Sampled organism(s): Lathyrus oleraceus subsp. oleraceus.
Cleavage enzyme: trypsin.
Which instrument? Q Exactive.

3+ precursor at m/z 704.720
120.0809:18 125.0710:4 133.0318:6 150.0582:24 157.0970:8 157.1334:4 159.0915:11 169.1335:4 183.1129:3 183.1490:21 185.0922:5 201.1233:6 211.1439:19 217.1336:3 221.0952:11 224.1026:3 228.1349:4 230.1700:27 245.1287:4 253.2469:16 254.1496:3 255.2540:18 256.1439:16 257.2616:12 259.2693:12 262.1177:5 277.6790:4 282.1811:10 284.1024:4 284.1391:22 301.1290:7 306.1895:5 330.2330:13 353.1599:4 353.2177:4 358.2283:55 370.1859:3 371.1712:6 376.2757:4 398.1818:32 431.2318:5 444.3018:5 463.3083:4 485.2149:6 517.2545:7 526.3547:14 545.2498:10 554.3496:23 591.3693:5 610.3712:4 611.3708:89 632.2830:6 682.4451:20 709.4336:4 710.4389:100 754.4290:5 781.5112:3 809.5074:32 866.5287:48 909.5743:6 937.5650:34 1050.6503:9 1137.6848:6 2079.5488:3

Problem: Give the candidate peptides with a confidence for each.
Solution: [TMT6plex]-QPVGVVGAISPWNFPLAM (very high)

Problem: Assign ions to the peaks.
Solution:
  120.0809 imm. F
  150.0582 y(1)
  157.0970 int. VG
  159.0915 imm. W
  183.1129 int. IS-18
  183.1490 int. PL-28
  185.0922 int. SP
  201.1233 int. IS
  211.1439 int. PL
  217.1336 int. FP-28
  221.0952 y(2)
  228.1349 int. VGA
  230.1700 cleaved tag
  245.1287 int. FP
  254.1496 int. PVG
  256.1439 int. PW-28
  262.1177 int. NF
  282.1811 int. PLA
  284.1391 int. PW
  301.1290 int. WN
  330.2330 a(1)
  353.1599 int. SPW-18
  353.2177 int. PVGV
  358.2283 b(1)
  371.1712 int. SPW
  398.1818 int. PWN
  431.2318 y(4)
  485.2149 int. SPWN
  526.3547 a(3)
  545.2498 int. PWNF
  554.3496 b(3)
  611.3708 b(4)
  682.4451 a(5)
  710.4389 b(5)
  781.5112 a(6)
  809.5074 b(6)
  866.5287 b(7)
  909.5743 a(8)
  937.5650 b(8)
  1050.6503 b(9)
  1137.6848 b(10)

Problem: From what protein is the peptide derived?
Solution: Succinate-semialdehyde dehydrogenase (KIW84_010327, A0A9D4YJN2, Pisum sativum), residues 234 to 251.

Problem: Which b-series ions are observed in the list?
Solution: b1, b3, b4, b5, b6, b7, b8, b9 and b10.

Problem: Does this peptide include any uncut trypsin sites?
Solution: Missed sites: 0.